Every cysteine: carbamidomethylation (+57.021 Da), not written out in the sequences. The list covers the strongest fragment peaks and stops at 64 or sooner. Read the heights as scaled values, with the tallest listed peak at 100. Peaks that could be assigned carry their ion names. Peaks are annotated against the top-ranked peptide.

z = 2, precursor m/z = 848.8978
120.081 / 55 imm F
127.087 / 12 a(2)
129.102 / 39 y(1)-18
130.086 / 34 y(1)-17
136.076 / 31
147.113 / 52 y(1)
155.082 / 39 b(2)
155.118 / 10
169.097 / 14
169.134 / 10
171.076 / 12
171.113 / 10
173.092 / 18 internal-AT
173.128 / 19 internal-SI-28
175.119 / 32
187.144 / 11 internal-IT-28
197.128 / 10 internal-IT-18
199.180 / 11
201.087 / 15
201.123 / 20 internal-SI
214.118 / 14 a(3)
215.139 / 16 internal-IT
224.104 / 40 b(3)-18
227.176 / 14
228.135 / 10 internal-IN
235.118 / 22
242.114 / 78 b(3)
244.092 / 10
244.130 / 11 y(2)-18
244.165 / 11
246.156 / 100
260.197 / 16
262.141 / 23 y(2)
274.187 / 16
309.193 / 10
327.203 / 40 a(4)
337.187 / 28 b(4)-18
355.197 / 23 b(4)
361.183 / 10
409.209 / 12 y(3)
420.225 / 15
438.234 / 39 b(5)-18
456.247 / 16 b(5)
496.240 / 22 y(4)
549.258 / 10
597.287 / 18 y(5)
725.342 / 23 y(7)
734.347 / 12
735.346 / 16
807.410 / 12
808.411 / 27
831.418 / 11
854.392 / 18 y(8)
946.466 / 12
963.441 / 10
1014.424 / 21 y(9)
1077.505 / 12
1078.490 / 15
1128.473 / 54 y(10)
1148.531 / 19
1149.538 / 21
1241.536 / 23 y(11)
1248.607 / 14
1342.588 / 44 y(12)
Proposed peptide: PGSITINCEGATSFDK
Confidence: almost certain
Also possible: n/a
Elemental formula: C71H113N19O27S
Theoretical neutral mass: 1695.7774 Da
Precursor mass error: +2.1 ppm
From protein: Probable sodium/potassium-transporting ATPase subunit beta-3 (nkb-3, Q9XUY5)
Species: Caenorhabditis elegans
Neutral mass: 1695.781 Da

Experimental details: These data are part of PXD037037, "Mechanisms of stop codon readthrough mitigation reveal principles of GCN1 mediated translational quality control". The study covers Caenorhabditis elegans and Homo sapiens. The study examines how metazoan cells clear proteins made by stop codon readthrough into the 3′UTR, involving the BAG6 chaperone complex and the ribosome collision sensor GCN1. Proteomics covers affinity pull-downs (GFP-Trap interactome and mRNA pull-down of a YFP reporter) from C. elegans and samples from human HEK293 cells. Protease used: trypsin. For these measurements the instrument was Q Exactive HF and fragmentation was done by HCD.